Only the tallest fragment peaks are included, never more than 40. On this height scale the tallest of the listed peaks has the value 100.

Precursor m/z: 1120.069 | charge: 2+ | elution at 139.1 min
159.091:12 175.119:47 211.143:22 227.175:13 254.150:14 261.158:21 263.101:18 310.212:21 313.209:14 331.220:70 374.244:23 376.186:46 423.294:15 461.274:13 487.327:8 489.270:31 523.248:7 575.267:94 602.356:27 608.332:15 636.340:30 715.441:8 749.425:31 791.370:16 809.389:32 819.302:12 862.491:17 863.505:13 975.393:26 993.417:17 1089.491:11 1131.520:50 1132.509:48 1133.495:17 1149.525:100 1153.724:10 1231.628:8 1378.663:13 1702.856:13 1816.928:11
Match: FDLIFLLLDPQDEAYDRR
Estimated probability: 99%
Bonds covered: 9 of 17
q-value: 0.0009
Protein's organism: Homo sapiens
Residues the ladder does not order: F1-D2, L7-D9, P10-D12, E13-D16
Matched peaks:
175.119 → y1
227.175 → int LI
261.158 → int IF
263.101 → b2
313.209 → y2-H2O
331.220 → y2
374.244 → int LIF
376.186 → b3
461.274 → a4
487.327 → int LIFL
489.270 → b4
575.267 → y9 2+
636.340 → b5
749.425 → b6
809.389 → y6
1131.520 → y9-H2O
1132.509 → y9-NH3
1149.525 → y9

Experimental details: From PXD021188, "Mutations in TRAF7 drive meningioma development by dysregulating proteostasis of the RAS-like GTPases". Organism: Homo sapiens. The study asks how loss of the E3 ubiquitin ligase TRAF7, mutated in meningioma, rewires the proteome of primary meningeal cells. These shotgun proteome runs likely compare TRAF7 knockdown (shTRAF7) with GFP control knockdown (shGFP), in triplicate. Recorded for this sample: material: primary meningeal cells; extract: tryptic digest, total proteome. The peptides come from proteins digested with trypsin. Spectra from Q Exactive HF.